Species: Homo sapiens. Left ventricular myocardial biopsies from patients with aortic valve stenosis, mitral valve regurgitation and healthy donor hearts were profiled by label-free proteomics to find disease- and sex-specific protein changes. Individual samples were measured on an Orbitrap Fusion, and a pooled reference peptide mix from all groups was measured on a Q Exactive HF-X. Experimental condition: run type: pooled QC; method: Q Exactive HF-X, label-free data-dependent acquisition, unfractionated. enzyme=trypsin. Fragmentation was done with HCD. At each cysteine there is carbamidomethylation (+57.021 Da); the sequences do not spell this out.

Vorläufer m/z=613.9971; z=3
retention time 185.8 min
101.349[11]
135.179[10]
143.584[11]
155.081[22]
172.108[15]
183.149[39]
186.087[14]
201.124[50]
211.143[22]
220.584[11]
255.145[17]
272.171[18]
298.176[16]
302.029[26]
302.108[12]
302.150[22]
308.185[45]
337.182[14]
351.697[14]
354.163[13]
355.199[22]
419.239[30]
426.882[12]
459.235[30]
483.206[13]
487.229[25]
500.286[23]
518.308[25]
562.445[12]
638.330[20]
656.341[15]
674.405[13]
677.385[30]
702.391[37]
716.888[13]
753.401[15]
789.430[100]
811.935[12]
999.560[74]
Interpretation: GGAPGFPLGSPLSSPVFPR (prob. 99%)
Elemental formula: C86H130N22O23 | Calculated monoisotopic mass: 1838.9679 Da | Error: +0.8 ppm | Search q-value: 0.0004 | Taxon: Homo sapiens | Order not fixed by the main ion series: G1-A3, P4-F6, P7-S10, P11-L12, P18-R19
Matched peaks: int(PG) (155.081) | int(PL-CO) (183.149) | b3 (186.087) | int(LS) (201.124) | int(PL) (211.143) | y2-NH3 (255.145) | y2 (272.171) | int(SPL) (298.176) | int(PGF) (302.150) | y5^2 (308.185) | y6^2 (351.697) | int(PLGS) (355.199) | y3 (419.239) | a6 (459.235) | b6 (487.229) | y9^2 (500.286) | y4 (518.308) | y13^2 (677.385) | y6 (702.391) | y7 (789.430) | y9 (999.560)